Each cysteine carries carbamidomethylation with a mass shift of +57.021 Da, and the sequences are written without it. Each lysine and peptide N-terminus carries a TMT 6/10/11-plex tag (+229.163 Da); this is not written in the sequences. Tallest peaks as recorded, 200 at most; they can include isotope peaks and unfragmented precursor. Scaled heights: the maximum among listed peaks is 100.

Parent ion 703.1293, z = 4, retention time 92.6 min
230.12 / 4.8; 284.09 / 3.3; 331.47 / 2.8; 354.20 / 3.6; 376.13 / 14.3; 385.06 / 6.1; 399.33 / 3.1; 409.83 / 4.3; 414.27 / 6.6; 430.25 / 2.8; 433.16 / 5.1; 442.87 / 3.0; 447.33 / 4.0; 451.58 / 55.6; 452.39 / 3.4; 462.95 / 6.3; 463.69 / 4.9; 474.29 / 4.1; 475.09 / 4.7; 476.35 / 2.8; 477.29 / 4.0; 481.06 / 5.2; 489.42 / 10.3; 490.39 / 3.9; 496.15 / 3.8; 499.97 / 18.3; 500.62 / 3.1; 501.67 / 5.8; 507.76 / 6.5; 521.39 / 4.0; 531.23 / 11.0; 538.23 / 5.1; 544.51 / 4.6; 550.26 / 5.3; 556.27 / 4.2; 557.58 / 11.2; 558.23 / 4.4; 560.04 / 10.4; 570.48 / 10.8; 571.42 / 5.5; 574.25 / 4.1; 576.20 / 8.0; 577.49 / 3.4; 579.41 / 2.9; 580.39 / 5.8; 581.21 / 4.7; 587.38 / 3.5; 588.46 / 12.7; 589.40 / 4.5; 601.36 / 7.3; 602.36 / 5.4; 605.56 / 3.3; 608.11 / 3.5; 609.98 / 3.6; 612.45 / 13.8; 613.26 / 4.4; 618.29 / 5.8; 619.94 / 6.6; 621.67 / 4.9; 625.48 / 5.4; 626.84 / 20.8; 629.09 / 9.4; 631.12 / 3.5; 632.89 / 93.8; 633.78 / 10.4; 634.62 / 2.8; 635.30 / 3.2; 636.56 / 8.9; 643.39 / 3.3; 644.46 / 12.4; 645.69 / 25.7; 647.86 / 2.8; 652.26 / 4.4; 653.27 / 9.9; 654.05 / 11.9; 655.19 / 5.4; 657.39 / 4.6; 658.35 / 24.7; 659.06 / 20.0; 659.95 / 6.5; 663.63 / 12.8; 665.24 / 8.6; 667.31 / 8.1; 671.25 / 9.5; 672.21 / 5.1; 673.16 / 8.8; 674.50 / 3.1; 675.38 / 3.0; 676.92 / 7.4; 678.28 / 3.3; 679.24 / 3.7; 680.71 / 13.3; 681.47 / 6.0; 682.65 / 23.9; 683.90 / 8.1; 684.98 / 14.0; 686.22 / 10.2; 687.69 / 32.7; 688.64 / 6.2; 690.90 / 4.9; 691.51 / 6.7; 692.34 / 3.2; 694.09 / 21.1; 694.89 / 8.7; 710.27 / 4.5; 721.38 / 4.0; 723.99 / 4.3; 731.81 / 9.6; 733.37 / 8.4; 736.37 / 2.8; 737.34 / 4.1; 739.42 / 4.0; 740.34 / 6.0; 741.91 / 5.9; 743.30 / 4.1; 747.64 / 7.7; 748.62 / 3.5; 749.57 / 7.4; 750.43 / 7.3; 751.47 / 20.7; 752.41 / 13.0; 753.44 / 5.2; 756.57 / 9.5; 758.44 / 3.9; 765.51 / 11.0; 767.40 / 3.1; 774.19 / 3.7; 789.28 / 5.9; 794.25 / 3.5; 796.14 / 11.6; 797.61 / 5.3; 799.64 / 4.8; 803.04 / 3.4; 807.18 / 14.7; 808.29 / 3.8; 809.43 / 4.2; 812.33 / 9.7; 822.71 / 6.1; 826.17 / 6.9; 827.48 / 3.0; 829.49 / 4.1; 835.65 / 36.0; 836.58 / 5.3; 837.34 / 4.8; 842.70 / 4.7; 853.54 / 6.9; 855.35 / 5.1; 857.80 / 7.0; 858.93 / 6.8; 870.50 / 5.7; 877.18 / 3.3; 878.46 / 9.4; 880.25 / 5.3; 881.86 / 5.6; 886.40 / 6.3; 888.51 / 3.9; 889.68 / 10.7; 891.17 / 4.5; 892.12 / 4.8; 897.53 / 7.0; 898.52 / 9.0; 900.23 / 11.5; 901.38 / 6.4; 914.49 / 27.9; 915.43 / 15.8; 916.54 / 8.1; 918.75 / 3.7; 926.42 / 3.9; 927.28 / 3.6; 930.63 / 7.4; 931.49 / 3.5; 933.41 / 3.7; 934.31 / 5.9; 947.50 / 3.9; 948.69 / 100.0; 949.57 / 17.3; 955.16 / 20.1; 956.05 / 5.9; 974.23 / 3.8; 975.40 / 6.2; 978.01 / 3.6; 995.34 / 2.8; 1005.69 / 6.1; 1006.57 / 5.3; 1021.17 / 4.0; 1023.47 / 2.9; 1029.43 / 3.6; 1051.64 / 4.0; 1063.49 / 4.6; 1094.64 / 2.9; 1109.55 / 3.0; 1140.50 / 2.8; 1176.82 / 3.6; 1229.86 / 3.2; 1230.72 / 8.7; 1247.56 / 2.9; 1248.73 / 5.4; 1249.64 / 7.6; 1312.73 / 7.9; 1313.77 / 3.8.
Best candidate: IASSYYPEGDGDSSHLPAKK [99%]
Modifications: only the fixed ones
Monoisotopic mass: 2808.4903 Da
Intensity explained: 30%
Cleavages seen: 12 of 19
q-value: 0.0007
Organism: Homo sapiens
Order not fixed by the main ion series: I1-A2, G11-D12, S13-H15, P17-K19
Fragment ions: 414.27 -> b2; 451.58 -> y4^2+; 557.58 -> y12^3+; 588.46 -> b4; 589.40 -> b4 iso1; 632.89 -> y14^3+; 663.63 -> y8^2+; 733.37 -> y2 or b5-H2O; 751.47 -> b5; 752.41 -> b5 iso1; 807.18 -> y11^2+; 812.33 -> b19^3+; 835.65 -> y12^2+; 898.52 -> b15^2+; 900.23 -> y13^2+; 914.49 -> b6; 915.43 -> b6 iso1; 948.69 -> y14^2+; 955.16 -> b16^2+; 1312.73 -> b10; 1313.77 -> b10 iso1

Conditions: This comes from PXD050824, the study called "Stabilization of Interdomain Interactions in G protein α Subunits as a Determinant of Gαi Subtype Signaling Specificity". The sample analysed here came from Homo sapiens. Digestion was done with trypsin. Fragmentation was carried out by CID, with Orbitrap Fusion as the instrument. Fragment m/z values are accurate only to about 0.5.